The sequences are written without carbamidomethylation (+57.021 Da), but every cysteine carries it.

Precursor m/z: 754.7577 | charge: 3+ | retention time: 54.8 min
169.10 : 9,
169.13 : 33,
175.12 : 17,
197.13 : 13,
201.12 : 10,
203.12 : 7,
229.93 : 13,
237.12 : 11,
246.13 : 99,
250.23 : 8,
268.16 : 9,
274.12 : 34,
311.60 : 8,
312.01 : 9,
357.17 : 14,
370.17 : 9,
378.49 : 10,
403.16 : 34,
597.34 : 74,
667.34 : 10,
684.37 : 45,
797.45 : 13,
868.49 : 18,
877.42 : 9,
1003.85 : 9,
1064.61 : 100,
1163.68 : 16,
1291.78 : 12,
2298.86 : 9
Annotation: 175.12 y1+ +R | 597.34 y5+ | 684.37 y6+ +S | 797.45 y7+ +L | 868.49 y8+ +A | 1064.61 y10+ +PV | 1163.68 y11+ +V | 1291.78 y12+ +K | 274.12 b2+ +CL | 403.16 b3+ +E | 370.17 y3-NH3+ | 667.34 y6-NH3+ | 246.13 a2+ | 169.13 internal-VP-CO | 197.13 internal-VP | 201.12 internal-LS | 268.16 internal-PVA | 357.17 internal-LDQ
Possible sequences:
#1 CLEVLDQLKVPVALSPLPDR (secure)
Mods: only the fixed ones | Molecular formula: C101H172N26O30S | Calculated monoisotopic mass: 2261.2453 Da | Precursor mass error: +2.6 ppm | Matched intensity: 84% | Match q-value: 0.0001 | Protein match: Putative TCP-1 chaperonin (TGGT1_318410, A0A125YLR7) | Residues: 128-147 | Observed mass: 2261.251 Da

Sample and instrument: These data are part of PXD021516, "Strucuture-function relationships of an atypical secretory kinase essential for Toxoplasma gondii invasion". Sample organism: Toxoplasma gondii GT1. Toxoplasma gondii tachyzoites with the rhoptry kinase RON13 knocked down were compared with parental parasites. RON4 was immunoprecipitated and analysed by mass spectrometry to study the RON complex. The study aims to show how RON13 affects phosphorylation and invasion. Protease used: trypsin. These spectra were measured on Q Exactive Plus.